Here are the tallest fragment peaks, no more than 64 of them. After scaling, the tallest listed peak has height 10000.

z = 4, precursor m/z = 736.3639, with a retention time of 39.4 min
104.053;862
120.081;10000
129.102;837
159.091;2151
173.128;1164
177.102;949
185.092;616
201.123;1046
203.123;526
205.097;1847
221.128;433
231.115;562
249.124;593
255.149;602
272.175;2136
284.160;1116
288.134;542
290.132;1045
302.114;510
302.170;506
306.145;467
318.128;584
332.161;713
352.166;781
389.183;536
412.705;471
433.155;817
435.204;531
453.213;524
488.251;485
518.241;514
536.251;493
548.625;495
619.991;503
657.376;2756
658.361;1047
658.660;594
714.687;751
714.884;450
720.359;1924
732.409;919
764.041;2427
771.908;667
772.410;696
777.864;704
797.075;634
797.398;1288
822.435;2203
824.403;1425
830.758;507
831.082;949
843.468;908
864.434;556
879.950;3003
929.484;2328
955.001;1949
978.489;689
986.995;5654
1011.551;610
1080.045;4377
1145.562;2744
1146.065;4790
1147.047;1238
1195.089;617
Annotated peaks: imm M at 104.053; imm F at 120.081; imm W at 159.091; TV-CO internal at 173.128; a2 at 177.102; TV internal at 201.123; VM-CO internal at 203.123; b2 at 205.097; FT-CO internal at 221.128; VM internal at 231.115; FT internal at 249.124; TTV-H2O internal at 284.160; GFT-H2O internal at 288.134; MW-CO internal at 290.132; WD internal at 302.114; TTV internal at 302.170; GFT internal at 306.145; MW internal at 318.128; TVM internal at 332.161; b3 at 352.166; MWD internal at 433.155; b4-H2O at 435.204; b4 at 453.213; TVMW internal at 518.241; b5-H2O at 536.251; y15³⁺ at 548.625; y17³⁺ at 619.991; y12²⁺ at 657.376; y13²⁺ at 714.884; y19³⁺ at 720.359; y20³⁺ at 764.041; y14²⁺ at 771.908; y14²⁺ iso1 at 772.410; y15²⁺ at 822.435; y9 at 843.468; y23³⁺ at 864.434; y16²⁺ at 879.950; y17²⁺ at 929.484; y18-NH3²⁺ at 978.489; y18²⁺ at 986.995; y19²⁺ at 1080.045; y20²⁺ at 1145.562; y20²⁺ iso1 at 1146.065; y21²⁺ at 1195.089
Best match: FGFTTVMWDVDTNDWRKPGSSVVAAR, 99%
Mods: none
Elemental formula: C132H196N36O39S
Theoretical neutral mass: 2941.4181 Da
Precursor mass error: +2.8 ppm
Intensity explained: 79%
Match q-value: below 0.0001
Measured neutral mass: 2941.426 Da
Order taken from the database: F1-G2, W15-K17, P18-R26

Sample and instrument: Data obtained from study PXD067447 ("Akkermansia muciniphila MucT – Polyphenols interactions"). organism=Akkermansia muciniphila ATCC BAA-835. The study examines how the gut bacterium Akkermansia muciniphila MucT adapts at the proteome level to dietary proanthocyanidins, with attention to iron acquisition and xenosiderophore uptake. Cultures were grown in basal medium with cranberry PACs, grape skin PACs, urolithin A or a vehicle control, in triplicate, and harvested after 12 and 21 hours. Recorded for this sample: strain: MucT (ATCC BAA-835); material: cells; medium: basal medium; treatment: vehicle control; time: 12 h. Digestion: trypsin. Precursors were fragmented using HCD; instrument: Orbitrap Exploris 480.